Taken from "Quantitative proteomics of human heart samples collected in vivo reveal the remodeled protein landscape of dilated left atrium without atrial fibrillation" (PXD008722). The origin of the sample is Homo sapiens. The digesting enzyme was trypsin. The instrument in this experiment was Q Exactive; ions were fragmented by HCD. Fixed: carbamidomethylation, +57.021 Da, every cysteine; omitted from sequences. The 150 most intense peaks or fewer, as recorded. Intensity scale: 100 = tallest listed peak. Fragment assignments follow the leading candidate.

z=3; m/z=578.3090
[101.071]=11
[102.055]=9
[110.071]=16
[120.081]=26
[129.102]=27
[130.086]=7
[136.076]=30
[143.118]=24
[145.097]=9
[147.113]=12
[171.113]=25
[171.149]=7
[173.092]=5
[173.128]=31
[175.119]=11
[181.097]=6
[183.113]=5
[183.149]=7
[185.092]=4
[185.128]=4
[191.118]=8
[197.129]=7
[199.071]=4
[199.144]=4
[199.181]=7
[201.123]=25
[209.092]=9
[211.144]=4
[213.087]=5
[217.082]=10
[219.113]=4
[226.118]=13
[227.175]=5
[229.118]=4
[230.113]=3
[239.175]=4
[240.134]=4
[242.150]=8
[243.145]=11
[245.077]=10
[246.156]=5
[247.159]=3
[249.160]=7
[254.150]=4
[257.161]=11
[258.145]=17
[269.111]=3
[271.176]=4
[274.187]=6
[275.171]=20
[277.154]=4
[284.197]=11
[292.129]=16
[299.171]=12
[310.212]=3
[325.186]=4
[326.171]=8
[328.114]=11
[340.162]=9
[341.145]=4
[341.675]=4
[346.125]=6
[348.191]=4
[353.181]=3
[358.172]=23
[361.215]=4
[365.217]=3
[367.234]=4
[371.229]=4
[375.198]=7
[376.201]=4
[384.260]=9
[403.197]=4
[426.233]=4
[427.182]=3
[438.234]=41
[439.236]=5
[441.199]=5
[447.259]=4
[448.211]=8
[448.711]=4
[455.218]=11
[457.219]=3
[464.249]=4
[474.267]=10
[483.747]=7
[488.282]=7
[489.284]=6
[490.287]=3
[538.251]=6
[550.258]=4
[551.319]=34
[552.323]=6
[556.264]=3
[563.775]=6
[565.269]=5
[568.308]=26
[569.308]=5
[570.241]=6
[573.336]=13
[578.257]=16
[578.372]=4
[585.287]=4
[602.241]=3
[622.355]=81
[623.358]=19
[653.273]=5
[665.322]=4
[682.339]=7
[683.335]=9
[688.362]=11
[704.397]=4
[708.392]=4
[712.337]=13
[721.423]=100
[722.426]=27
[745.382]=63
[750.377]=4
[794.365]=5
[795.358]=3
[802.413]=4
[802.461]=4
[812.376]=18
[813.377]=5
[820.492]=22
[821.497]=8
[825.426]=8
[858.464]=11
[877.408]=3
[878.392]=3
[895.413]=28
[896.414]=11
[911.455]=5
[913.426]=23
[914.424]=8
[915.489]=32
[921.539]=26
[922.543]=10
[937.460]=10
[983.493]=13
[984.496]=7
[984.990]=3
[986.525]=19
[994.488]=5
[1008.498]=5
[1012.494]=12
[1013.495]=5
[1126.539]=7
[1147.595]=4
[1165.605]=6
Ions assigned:
- imm Q, 101.071
- imm E, 102.055
- y1-H2O, 129.102
- y1-NH3, 130.086
- imm Y, 136.076
- int VA-CO, 143.118
- y1, 147.113
- int VA, 171.113
- int VV-CO, 171.149
- int TV-CO, 173.128
- int TV-H2O, 183.113
- int PL-CO, 183.149
- int DP-CO, 185.092
- int AL, 185.128
- int VV, 199.144
- int TV, 201.123
- int PL, 211.144
- int DP, 213.087
- int N(deam)E-CO, 217.082
- b4-H2O^2+, 219.113
- b2-NH3, 226.118
- int LN(deam), 229.118
- b2, 243.145
- int N(deam)E, 245.077
- int LY-CO, 249.160
- y2-H2O, 257.161
- y2-NH3, 258.145
- y2, 275.171
- int LY, 277.154
- int VAL, 284.197
- int YQ, 292.129
- int DPL, 326.171
- int N(deam)ET-H2O, 328.114
- b3-H2O, 340.162
- b3-NH3, 341.145
- int N(deam)ET, 346.125
- int ALY, 348.191
- b3, 358.172
- y6^2+, 361.215
- int TVVA, 371.229
- y3, 438.234
- y3 M+1, 439.236
- int DPLN(deam), 441.199
- int VALY, 447.259
- b8-H2O^2+, 448.211
- b8-H2O^2+ M+1, 448.711
- b8^2+, 457.219
- y4, 551.319
- y4 M+1, 552.323
- int PLN(deam)ET, 556.264
- b5, 568.308
- b5 M+1, 569.308
- y5, 622.355
- y5 M+1, 623.358
- b6-H2O, 665.322
- b6, 683.335
- y6-NH3, 704.397
- y6, 721.423
- y6 M+1, 722.426
- b7-H2O, 794.365
- b7-NH3, 795.358
- b7, 812.376
- b7 M+1, 813.377
- y7, 820.492
- y7 M+1, 821.497
- b8-H2O, 895.413
- b8-H2O M+1, 896.414
- b8, 913.426
- b8 M+1, 914.424
- y8, 921.539
- y8 M+1, 922.543
- a9, 984.496
- b9-H2O, 994.488
- b9, 1012.494
- b9 M+1, 1013.495
- y10-H2O, 1147.595
- y10, 1165.605
Call: NKDPLN(deam)ETVVALYQK (98%)
Mods: deamidation on N6
Bonds covered: 12 of 14
Protein match: Myosin-6 (MYH6, P13533)
Protein's organism: Homo sapiens
Observed mass: 1731.905 Da